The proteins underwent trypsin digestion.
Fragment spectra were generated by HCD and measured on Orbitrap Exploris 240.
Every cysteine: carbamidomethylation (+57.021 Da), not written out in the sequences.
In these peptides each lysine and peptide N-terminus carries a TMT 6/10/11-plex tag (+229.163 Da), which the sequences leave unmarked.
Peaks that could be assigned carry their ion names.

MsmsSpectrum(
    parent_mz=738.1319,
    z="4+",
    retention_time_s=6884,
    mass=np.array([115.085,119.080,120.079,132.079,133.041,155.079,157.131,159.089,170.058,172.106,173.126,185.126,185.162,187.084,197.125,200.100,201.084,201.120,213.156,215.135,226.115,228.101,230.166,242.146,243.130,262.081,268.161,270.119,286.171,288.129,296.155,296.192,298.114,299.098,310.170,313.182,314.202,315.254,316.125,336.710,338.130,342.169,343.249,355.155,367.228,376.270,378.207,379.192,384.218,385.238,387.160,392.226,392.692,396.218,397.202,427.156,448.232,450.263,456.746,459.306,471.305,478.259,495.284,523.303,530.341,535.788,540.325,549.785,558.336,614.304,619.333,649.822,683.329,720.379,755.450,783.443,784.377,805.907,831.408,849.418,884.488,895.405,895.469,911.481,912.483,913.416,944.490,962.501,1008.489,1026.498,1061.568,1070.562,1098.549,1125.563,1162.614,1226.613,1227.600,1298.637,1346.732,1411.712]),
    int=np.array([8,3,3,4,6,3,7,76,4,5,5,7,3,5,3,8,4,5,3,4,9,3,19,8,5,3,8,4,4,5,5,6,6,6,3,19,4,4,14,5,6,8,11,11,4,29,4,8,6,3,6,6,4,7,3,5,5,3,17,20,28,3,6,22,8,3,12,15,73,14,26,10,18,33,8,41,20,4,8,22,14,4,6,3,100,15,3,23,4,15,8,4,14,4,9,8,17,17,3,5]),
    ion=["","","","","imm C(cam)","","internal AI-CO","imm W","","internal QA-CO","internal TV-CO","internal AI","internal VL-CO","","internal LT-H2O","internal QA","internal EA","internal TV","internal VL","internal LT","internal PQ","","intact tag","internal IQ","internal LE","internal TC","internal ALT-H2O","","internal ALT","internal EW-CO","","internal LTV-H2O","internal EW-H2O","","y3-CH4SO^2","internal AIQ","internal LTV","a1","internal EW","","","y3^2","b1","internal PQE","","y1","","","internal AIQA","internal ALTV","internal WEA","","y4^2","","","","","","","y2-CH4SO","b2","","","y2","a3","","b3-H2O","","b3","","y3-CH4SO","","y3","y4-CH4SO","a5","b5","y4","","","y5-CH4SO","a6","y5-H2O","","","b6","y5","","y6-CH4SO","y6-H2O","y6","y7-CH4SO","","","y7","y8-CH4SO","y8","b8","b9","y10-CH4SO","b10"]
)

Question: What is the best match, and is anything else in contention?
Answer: IQSPQEWEAIQALTVLETCM(+15.99)K
Certainty: near certain

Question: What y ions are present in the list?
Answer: y1, y2, y3, y4, y5, y6, y7 and y8.

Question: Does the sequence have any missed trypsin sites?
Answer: Zero missed sites.